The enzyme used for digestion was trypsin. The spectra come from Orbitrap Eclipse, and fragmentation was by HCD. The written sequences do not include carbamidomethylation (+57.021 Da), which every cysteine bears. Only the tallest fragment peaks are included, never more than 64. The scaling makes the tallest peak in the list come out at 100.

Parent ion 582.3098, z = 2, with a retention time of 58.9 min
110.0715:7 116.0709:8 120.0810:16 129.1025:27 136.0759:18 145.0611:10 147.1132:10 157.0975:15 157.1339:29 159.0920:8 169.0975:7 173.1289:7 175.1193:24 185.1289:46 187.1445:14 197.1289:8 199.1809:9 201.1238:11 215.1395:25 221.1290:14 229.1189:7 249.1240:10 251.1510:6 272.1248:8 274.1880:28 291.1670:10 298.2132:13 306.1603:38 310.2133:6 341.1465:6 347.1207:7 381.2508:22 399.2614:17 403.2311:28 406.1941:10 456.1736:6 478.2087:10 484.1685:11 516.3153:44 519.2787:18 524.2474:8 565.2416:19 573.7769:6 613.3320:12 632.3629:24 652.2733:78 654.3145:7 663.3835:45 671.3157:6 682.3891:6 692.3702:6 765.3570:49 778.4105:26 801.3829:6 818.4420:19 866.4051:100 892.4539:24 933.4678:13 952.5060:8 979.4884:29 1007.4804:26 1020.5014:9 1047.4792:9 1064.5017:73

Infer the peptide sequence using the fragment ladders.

The uncharged mass of the precursor at m/z 582.3098 (2+) is 1162.605 Da.

y series, reading in from the C-terminus, initial value water plus a proton (19.018):
y1 175.1193: +156.1015 = R
y2 306.1603: +131.0410 = M
y4 478.2087: +172.0484 = a gap consistent with D + G
y5 565.2416: +87.0329 = S
y6 652.2733: +87.0317 = S
y7 765.3570: +113.0837 = L/I
y8 866.4051: +101.0481 = T
y9 979.4884: +113.0833 = L/I
Gap from the last y ion to MH+: 184.12 = a gap consistent with A + L/I

The b ions, taken from the N-terminus, build up from a proton (1.007):
b2 185.1289: +184.1216 = a gap consistent with A + L/I
b3 298.2132: +113.0843 = L/I
b4 399.2614: +101.0482 = T

These steps get as far as [gap 184.1216]LTLSS[gap 172.0484]MR, leaving the gaps open. L = Leu or Ile.

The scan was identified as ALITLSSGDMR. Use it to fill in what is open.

The gap of 184.1216 is AL, calculated 184.121.
The gap of 172.0484 is GD, calculated 172.048.
Total: 1162.602 Da calculated, 1162.605 Da from the precursor.

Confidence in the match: near certain
Peak labels: y_1+ = 175.1193, y_2+ = 306.1603, y_4+ = 478.2087, y_5+ = 565.2416, y_6+ = 652.2733, y_7+ = 765.3570, y_8+ = 866.4051, y_9+ = 979.4884, b_2+ = 185.1289, b_3+ = 298.2132, b_4+ = 399.2614, b_4-H2O+ = 381.2508, a_2+ = 157.1339, int(SSGD) = 347.1207
Probably mixed in: VGDNDFLEVR [z=2] - b_2+ = 157.0975, b_3+ = 272.1248, y_2+ = 274.1880, y_3+ = 403.2311, y_4+ = 516.3153, y_5+ = 663.3835, y_6+ = 778.4105, y_7+ = 892.4539, y_8+ = 1007.4804, y_9+ = 1064.5017